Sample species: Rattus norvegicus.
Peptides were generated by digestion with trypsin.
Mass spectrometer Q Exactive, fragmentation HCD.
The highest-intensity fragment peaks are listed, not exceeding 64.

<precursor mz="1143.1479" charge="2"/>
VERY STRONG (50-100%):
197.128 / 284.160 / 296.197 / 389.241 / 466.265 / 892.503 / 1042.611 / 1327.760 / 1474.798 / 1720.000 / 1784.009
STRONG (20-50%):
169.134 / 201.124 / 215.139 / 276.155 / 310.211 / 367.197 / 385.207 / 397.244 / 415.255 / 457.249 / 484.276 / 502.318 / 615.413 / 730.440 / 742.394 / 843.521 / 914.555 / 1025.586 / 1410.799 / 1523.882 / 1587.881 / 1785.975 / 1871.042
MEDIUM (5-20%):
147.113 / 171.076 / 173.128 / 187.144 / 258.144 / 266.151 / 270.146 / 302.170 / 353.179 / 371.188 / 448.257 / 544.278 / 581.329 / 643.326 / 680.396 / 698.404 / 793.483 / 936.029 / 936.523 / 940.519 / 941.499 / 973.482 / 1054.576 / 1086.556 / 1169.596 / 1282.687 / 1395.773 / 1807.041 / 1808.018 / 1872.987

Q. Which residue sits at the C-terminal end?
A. Residue: lysine (K).

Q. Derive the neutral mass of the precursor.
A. 2284.281 Da; that is (m/z − 1.00728) times 2.

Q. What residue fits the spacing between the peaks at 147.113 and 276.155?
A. With a residue mass of 129.043, glutamate (E) matches the gap of 129.042.

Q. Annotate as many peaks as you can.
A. 147.11: y1, 276.16: y2, 389.24: y3, 502.32: y4, 615.41: y5, 730.44: y6, 843.52: y7, 914.56: y8, 1042.61: y9, 1327.76: y11, 1474.80: y12, 1587.88: y13, 1784.01: y15, 892.50: y15++, 1871.04: y16, 936.03: y16++, 215.14: b2, 415.26: b4, 698.40: b7, 258.14: y2-H2O, 1025.59: y9-NH3, 1410.80: y12-CH4SO, 1523.88: y13-CH4SO, 1720.00: y15-CH4SO, 1807.04: y16-CH4SO, 197.13: b2-H2O, 296.20: b3-H2O, 397.24: b4-H2O, 484.28: b5-H2O, 581.33: b6-H2O, 680.40: b7-H2O, 793.48: b8-H2O, 940.52: b9-H2O, 187.14: a2, 173.13: int TV-CO, 201.12: int TV, 266.15: int SPV-H2O, 284.16: int SPV, 302.17: int TVT, 310.21: int PVL, 385.21: int VTSP, 457.25: int PVLM(ox), 643.33: int PVLM(ox)W, 742.39: int PVLM(ox)WV, 936.52: y16++ isotope

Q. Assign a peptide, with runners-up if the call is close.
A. LTVTSPVLM(ox)WVQALDLILEK (confident, 99%)

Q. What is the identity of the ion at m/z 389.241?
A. m/z 389.241 is y3: the last 3 residues (LEK), charge 1+.